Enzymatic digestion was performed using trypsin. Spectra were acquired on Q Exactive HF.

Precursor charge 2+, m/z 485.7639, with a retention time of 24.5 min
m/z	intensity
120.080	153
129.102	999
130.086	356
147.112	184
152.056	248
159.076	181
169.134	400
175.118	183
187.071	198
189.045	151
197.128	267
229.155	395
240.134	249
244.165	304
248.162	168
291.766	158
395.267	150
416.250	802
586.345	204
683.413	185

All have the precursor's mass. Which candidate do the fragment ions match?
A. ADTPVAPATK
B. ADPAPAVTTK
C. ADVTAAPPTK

Answer: A
Matched b and y ion counts: 6 for A, 3 for B and 3 for C.

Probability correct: 99%
Peak labels:
  129.102 y1-H2O
  416.250 y4
  130.086 y1-NH3
  240.134 internal-APA
  586.345 y6
  187.071 b2
  683.413 y7
  147.112 y1
  159.076 a2
  248.162 y2